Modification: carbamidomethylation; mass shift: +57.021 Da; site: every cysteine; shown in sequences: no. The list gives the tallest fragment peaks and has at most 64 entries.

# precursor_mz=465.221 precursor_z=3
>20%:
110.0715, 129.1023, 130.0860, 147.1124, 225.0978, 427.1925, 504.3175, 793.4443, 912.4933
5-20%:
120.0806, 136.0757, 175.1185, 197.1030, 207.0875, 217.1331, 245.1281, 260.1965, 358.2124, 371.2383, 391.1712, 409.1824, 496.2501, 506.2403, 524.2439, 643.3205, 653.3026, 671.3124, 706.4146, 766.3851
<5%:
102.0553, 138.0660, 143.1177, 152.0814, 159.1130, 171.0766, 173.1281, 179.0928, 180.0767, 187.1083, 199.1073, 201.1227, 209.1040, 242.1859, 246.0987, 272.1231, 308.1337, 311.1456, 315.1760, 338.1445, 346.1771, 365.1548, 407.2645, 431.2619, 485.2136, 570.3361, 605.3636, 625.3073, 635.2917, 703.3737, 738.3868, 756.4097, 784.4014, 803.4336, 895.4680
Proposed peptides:
1. AHEFMVTESQSK (doubtful, 35%)
2. MLLNGDCSENLK (doubtful, 15%)
Identified fragments (top candidate):
| m/z | ion |
|---|---|
| 147.1124 | y1 |
| 209.1040 | b2 |
| 338.1445 | b3 |
| 485.2136 | b4 |
| 129.1023 | y1-H2O |
| 130.0860 | y1-NH3 |
| 653.3026 | y11-NH3^2+ |
| 102.0553 | immonium E |
| 110.0715 | immonium H |
| 120.0806 | immonium F |
Probable second peptide in the scan: HSTTPFLK (2+), giving b2 225.0978, y2 260.1965, y3 407.2645, b4 427.1925, y4 504.3175, b5 524.2439, y5 605.3636, b6 671.3124, y6 706.4146, b7 784.4014, y7 793.4443

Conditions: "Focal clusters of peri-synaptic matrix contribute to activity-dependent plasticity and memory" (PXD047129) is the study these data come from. This one is from Mus musculus. Enzymatic digestion was performed using trypsin. Tandem mass spectra were obtained on Q Exactive HF.